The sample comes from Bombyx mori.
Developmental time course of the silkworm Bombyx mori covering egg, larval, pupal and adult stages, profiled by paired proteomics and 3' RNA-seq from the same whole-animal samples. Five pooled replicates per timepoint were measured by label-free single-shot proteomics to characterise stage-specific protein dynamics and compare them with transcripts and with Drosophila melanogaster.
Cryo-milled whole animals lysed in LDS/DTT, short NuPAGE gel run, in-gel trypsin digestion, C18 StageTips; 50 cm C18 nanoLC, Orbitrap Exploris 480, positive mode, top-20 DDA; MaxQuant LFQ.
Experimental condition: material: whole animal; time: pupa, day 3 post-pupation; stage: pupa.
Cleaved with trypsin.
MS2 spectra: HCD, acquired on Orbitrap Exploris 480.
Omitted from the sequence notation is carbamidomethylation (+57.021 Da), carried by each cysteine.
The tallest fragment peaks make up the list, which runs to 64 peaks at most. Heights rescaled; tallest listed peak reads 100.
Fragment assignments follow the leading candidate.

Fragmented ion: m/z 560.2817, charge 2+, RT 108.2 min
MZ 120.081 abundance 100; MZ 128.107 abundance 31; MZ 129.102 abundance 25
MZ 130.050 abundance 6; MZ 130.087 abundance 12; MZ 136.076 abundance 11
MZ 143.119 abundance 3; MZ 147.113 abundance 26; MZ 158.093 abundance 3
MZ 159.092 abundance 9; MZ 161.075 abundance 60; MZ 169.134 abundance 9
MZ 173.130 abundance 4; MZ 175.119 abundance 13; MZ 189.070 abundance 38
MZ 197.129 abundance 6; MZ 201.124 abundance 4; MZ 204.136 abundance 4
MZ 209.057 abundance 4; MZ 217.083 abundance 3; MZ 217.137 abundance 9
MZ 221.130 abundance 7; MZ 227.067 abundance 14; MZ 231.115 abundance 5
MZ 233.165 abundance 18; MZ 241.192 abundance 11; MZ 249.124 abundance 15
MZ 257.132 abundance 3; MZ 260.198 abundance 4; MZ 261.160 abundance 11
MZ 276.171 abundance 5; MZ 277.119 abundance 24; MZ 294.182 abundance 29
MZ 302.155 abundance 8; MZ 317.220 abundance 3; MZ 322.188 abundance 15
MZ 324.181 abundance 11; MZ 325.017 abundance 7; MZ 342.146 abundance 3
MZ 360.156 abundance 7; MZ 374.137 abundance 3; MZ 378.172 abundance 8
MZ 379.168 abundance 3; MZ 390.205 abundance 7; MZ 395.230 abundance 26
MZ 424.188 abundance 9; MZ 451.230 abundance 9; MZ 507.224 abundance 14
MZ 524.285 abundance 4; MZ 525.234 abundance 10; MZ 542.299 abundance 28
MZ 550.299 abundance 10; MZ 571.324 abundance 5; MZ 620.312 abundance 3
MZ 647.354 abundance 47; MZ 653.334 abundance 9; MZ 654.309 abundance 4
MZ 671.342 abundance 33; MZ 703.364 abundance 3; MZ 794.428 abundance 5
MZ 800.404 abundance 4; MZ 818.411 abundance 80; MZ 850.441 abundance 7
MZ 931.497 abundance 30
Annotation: imm(F) 120.081 | y1-H2O 129.102 | y1-NH3 130.087 | y1 147.113 | a2 161.075 | b2 189.070 | int FT-CO 221.130 | int FT-H2O 231.115 | int IF-CO 233.165 | int FT 249.124 | int IF 261.160 | y2-H2O 276.171 | int FE 277.119 | y2 294.182 | b3 302.155 | int IFE 390.205 | y3 395.230 | int FEF 424.188 | y4-H2O 524.285 | int FEFT 525.234 | y4 542.299 | y5-H2O 653.334 | y5-NH3 654.309 | y5 671.342 | y6-H2O 800.404 | y6 818.411 | y7 931.497
Top hit: GMIFEFTFK
Certainty: near certain
Mass error: +1.6 ppm
Matched intensity: 66%
Bonds covered: 7 of 8
Source protein: Uncharacterized protein (A0A8R2AM72)
Position in protein: 780-788
Neutral mass: 1118.549 Da